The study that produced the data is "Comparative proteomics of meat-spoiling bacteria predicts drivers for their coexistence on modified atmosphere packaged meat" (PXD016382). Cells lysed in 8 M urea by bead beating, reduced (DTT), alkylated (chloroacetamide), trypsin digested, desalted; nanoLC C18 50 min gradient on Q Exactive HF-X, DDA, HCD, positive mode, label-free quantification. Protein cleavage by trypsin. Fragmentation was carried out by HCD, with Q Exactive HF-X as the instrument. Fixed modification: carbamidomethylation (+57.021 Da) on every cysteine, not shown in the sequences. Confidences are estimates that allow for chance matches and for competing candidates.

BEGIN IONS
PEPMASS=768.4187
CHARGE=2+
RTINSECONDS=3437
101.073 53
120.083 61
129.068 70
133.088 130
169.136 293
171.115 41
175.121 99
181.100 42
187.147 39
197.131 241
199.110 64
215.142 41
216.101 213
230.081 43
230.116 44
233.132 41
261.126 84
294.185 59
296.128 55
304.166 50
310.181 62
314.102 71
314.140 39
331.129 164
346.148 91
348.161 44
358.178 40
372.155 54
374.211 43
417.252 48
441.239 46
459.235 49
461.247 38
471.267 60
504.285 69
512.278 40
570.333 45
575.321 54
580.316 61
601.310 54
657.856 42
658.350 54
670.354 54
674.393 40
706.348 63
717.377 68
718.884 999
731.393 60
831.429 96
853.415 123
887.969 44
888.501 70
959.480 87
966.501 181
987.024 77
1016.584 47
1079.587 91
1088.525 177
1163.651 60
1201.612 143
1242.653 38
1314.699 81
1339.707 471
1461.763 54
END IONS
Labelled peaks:
y(1) +R: 175.12
y(4) +ESL: 504.29
y(6) +SD: 706.35
y(7) +F: 853.42
y(8) +I: 966.50
y(9) +I: 1079.59
y(10) +Y: 1242.65
y(11) +P: 1339.71
y(11)²⁺: 670.35
y(12)²⁺ +P: 718.88
b(2) +VP: 197.13
b(3) +P: 294.19
b(5) +YI: 570.33
a(2): 169.14
internal PY-CO: 233.13
internal PY: 261.13
internal PPY: 358.18
internal PYI: 374.21
internal PPYI: 471.27
imm F: 120.08
Peptide call: VPPYIIFSDESLR
Est. probability: 0.99
Modified residues: none
Theoretical neutral mass: 1534.8031 Da
Bonds covered: 9 of 12
Protein: DNA helicase RecQ (recQ, A0AAW8R9C3)
Protein positions: 535-547
Likely also present: TNDPTIEAFLIENQHYIER, charge 3, m/z 768.39; its peaks: b(2) 216.10, y(2) 304.17, b(3) 331.13, y(3) 417.25, y(4) 580.32, y(5) 717.38, y(7) 959.48, y(8) 1088.53, y(9) 1201.61, y(10) 1314.70, y(11) 1461.76